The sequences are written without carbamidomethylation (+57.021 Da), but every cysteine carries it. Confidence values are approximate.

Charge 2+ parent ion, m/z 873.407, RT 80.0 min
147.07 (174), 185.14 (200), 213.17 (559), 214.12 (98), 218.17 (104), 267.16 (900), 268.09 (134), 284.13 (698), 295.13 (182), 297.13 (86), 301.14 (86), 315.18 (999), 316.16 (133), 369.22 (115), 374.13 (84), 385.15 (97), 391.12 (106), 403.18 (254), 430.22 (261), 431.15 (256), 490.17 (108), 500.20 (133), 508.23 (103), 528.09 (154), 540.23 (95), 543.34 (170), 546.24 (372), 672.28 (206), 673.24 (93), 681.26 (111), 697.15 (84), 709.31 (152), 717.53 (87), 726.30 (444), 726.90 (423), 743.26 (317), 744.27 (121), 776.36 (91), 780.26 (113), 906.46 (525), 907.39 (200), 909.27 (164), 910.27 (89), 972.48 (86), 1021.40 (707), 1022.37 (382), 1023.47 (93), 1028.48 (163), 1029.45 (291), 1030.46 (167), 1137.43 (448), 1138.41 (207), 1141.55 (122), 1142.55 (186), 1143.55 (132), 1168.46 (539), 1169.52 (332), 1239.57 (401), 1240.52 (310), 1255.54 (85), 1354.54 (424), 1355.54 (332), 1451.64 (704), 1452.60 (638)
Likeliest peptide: FFPDAFDYAELDPAK, probability 99%
Modified residues: none
Formula: C84H112N16O25
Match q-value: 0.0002
Protein's organism: Homo sapiens
Stretches of unproven order: none
Labelled peaks:
  147.07 y1
  218.17 y2
  267.16 a2
  295.13 b2
  297.13 y3-H2O
  315.18 y3
  374.13 b3-H2O
  430.22 y4
  490.17 b4-NH3
  543.34 y5
  672.28 y6
  673.24 y6 isotope
  726.30 y13++
  743.26 y7
  744.27 y7 isotope
  906.46 y8
  907.39 y8 isotope
  1021.40 y9
  1022.37 y9 isotope
  1168.46 y10
  1169.52 y10 isotope
  1239.57 y11
  1240.52 y11 isotope
  1354.54 y12
  1355.54 y12 isotope
  1451.64 y13
  1452.60 y13 isotope

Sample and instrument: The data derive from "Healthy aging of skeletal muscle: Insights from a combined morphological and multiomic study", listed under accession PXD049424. The sample was prepared from Homo sapiens. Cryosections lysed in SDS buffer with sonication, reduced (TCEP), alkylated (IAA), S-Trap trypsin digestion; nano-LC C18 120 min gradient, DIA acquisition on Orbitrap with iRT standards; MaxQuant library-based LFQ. Sample details: material: skeletal muscle biopsy; clinical group: healthy (no neuromuscular disorder); extract: whole tissue protein lysate, tryptic digest. Proteolytic enzyme: trypsin. Peptides were fragmented with HCD and the spectra were recorded on Orbitrap Fusion Lumos. Fragment masses are of low resolution, good to about 0.5 m/z.